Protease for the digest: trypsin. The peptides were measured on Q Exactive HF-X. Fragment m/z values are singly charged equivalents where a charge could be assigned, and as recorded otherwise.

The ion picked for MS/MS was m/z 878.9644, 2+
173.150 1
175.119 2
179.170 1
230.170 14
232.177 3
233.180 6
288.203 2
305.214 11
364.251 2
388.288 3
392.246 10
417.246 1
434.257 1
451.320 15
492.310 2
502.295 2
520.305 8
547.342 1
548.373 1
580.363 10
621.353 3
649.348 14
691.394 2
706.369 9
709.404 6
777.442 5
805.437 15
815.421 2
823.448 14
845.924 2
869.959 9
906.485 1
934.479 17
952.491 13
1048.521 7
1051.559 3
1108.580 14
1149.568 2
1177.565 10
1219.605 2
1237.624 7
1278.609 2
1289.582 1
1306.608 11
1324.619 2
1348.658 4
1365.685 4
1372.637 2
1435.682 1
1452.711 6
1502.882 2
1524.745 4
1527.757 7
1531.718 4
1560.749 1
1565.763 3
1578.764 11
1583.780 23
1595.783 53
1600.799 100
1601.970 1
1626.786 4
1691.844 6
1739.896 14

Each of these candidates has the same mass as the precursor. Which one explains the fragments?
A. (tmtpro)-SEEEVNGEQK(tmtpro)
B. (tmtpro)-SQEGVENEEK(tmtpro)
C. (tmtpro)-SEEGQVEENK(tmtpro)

Option B.

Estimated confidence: confident, 99%
Assignments:
305.21 whole tag
364.25 a1
392.25 b1
451.32 y1
492.31 a2
502.30 b2-H2O
520.31 b2
580.36 y2
621.35 a3
649.35 b3
691.39 y3-H2O
706.37 b4
709.40 y3
777.44 a5
805.44 b5
823.45 y4
869.96 p-H2O²⁺
906.49 a6
934.48 b6
952.49 y5
1048.52 b7
1051.56 y6
1108.58 y7
1149.57 a8
1177.57 b8
1219.61 y8-H2O
1237.62 y8
1278.61 a9
1289.58 b9-NH3
1306.61 b9
1348.66 y9-NH3
1365.69 y9